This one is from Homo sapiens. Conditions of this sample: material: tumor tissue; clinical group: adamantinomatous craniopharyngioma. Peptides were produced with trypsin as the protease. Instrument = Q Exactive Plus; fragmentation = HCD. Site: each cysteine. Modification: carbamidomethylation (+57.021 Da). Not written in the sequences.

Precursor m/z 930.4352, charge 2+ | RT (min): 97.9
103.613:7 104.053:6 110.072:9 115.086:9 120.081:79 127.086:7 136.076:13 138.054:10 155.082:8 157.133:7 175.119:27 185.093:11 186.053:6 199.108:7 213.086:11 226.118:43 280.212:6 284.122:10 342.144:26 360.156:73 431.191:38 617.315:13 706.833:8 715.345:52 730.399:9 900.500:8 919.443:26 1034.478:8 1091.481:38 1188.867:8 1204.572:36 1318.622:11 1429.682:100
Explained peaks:
175.119	y1
919.443	y7
1034.478	y8
1091.481	y9
1204.572	y10
1429.682	y12
715.345	y12^2+
213.086	b2
360.156	b3
431.191	b4
706.833	y12-NH3^2+
342.144	b3-H2O
185.093	a2
226.118	int. PQ
120.081	immonium F
Peptide: DPFAPQLGDTQNCQLR
Match confidence: near certain
Other possibilities: -
PTMs: only the fixed ones
Mass error: -3.9 ppm
Share of listed intensity explained: 79%
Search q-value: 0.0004
Protein match: Transmembrane protein 59-like (TMEM59L, Q9UK28)
Taxon: Homo sapiens
Precursor neutral mass: 1858.856 Da
Order not fixed by the main ion series: D1-P2, P5-Q6, T10-L15